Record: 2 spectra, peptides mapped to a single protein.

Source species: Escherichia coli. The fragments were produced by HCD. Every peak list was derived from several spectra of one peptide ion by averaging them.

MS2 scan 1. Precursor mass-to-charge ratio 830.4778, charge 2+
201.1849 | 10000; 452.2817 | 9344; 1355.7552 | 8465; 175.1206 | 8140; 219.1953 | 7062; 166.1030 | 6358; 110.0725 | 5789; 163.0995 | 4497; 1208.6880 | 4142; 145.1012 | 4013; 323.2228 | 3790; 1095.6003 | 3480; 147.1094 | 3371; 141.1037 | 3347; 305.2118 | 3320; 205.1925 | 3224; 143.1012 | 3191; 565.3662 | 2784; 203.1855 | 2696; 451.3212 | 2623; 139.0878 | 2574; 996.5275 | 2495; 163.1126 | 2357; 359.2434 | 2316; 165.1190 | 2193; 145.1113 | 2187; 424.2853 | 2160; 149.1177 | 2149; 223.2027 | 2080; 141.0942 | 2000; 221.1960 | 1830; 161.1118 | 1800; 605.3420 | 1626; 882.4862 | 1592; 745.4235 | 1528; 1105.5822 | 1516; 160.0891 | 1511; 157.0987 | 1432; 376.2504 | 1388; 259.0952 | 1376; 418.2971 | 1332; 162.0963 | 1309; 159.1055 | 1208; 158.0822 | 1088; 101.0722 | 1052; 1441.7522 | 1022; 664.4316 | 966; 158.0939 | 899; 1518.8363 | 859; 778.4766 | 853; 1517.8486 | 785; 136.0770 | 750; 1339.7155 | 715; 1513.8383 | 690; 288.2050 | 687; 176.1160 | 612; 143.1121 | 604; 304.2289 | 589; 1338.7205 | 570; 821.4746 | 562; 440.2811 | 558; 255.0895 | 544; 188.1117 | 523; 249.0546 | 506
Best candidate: [+304.2054]-FIVNHSAVEALR
Confidence in the match: 0.99
Annotated peaks:
mz,ion
175.12,y1
288.21,y2
359.24,y3
745.42,y7
882.49,y8
996.53,y9
1095.60,y10
1208.69,y11
452.28,b1
565.37,b2
664.43,b3
778.48,b4
158.09,y1-NH3
1355.76,b10-NH3
424.29,a1
821.47,p-H2O^2
110.07,imm H
305.21,tag ion

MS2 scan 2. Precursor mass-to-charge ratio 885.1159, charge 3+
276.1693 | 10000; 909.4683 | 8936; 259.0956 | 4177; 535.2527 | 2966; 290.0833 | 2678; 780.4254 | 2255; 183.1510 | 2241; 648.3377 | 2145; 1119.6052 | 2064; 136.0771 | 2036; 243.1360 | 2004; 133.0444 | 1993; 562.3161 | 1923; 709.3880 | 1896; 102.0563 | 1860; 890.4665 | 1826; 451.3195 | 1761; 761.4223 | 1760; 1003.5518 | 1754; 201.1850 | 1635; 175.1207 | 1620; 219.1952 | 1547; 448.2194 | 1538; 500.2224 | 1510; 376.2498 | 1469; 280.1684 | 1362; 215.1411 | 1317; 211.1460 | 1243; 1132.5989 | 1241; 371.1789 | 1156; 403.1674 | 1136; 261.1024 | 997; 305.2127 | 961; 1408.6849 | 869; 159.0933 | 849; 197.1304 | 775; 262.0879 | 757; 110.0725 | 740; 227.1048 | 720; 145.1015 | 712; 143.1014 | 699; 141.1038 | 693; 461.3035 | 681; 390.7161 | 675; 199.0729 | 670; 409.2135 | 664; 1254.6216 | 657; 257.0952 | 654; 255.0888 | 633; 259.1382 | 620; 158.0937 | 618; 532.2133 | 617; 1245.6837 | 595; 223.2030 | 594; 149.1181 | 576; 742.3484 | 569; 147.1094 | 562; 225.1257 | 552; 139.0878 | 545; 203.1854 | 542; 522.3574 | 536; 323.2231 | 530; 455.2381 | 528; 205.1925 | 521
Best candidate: [+304.2054]-AGEFAEPIC[+57.0215]ELELELLSGDTR
Confidence in the match: 0.99
Annotated peaks:
mz,ion
175.12,y1
276.17,y2
448.22,y4
535.25,y5
648.34,y6
761.42,y7
890.47,y8
1003.55,y9
1132.60,y10
1245.68,y11
376.25,b1
562.32,b3
709.39,b4
780.43,b5
909.47,b6
1119.61,b8
1408.68,b10
158.09,y1-NH3
183.15,internal-PI-CO
211.15,internal-PI
215.14,internal-EL-CO
225.13,internal-EL-H2O
227.10,internal-EP
243.14,internal-EL
262.09,internal-C[+57.0215]E-CO
290.08,internal-C[+57.0215]E
371.18,internal-PIC[+57.0215]
403.17,internal-IC[+57.0215]E
500.22,internal-EPIC[+57.0215]
532.21,internal-C[+57.0215]ELE
742.35,internal-PIC[+57.0215]ELE
102.06,imm E
133.04,imm C(cam)
305.21,tag ion

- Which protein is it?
  Inorganic triphosphatase (ygiF, P30871).

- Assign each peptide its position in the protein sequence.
  FIVNHSAVEALR (9-20), AGEFAEPICELELELLSGDTR (149-169).

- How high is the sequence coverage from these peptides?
  They account for 33 of the protein's 433 residues (8%).